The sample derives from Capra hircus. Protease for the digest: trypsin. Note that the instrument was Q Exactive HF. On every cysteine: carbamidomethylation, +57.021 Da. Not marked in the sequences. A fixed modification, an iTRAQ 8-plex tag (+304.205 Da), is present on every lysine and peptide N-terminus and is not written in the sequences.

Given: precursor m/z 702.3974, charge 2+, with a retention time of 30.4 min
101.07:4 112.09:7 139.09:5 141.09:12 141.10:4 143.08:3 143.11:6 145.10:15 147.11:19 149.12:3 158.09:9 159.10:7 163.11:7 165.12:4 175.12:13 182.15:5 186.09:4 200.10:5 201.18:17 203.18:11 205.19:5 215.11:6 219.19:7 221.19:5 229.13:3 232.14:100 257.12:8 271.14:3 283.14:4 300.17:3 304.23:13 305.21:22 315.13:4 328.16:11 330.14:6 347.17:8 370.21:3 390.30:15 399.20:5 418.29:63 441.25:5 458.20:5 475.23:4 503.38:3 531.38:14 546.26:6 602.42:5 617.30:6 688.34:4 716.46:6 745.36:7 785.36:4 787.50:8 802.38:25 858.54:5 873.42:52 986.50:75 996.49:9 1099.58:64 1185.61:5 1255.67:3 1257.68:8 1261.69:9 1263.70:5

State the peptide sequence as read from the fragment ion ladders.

Precursor m/z = 702.3974, charge = 2+, neutral mass = 1402.780 Da.

Series: y; read from: C-terminus; start: water plus a proton (19.018):
y1 175.12: +156.10 = R
y2 232.14: +57.02 = G
y3 347.17: +115.03 = D
y4 475.23: +128.06 = Q
y6 617.30: +142.07 = a gap consistent with A + A
y7 688.34: +71.04 = A
y8 745.36: +57.02 = G
y9 802.38: +57.02 = G
y10 873.42: +71.04 = A
y11 986.50: +113.08 = L/I
Mass difference, last y ion to MH+: 417.29 = L/I with the terminal +304.21

Starting from a proton (1.007), the b series reads from the N-terminus:
b1 418.29: +417.28 = L/I with the terminal +304.21
b2 531.38: +113.09 = L/I
b3 602.42: +71.04 = A
b ion 716.46: +114.04 = a gap consistent with N, or G + G
b ion 787.50: +71.04 = A
b ion 858.54: +71.04 = A

The complement of y 475.23 lies 71.02 from b 858.54: A

Answer: the peptide is IIAGGAAAQDGR, with calculated mass 1402.784 Da. Telling L from I takes more than these masses.

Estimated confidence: 0.99
Assignments:
Imm-Q: 101.07
Imm-R-NH3: 112.09
internal-AA: 143.08
y1-NH3+: 158.09
y1+: 175.12
internal-AGG: 186.09
internal-AQ: 200.10
y2-NH3+: 215.11
y2+: 232.14
internal-AGGA: 257.12
internal-AAQ: 271.14
internal-AQD: 315.13
y3-NH3+: 330.14
y3+: 347.17
a1+: 390.30
b1+: 418.29
y4-NH3+: 458.20
y4+: 475.23
a2+: 503.38
b2+: 531.38
b3+: 602.42
y6+: 617.30
y7+: 688.34
b5+: 716.46
y8+: 745.36
y9-NH3+: 785.36
b6+: 787.50
y9+: 802.38
b7+: 858.54
y10+: 873.42
y11+: 986.50